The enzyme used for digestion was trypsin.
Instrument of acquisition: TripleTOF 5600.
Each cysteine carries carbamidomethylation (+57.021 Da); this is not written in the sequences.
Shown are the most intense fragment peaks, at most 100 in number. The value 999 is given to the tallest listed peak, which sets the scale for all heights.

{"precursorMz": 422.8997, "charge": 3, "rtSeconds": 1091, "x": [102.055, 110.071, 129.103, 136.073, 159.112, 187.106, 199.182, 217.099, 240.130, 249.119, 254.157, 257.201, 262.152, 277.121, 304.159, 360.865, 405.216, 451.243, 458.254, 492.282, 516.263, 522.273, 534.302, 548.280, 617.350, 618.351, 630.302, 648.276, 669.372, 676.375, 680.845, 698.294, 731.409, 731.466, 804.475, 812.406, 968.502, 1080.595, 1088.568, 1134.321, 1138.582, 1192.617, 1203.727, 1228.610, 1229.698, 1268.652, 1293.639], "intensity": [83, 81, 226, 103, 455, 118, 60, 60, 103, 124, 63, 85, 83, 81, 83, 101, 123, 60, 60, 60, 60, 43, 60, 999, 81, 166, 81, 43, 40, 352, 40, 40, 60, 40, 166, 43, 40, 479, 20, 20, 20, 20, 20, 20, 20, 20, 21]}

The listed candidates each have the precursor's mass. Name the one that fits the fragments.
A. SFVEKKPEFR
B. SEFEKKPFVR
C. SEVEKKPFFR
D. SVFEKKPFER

Option D. Number of matched b and y ions: 3 for A, 0 for B, 0 for C and 6 for D.

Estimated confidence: high
Fragment matches: 102.055 (imm. E), 159.112 (a2), 187.106 (b2), 304.159 (y2), 360.865 (y8+++), 458.254 (y7-H2O++), 548.280 (y4), 676.375 (y5), 804.475 (y6), 1080.595 (y8)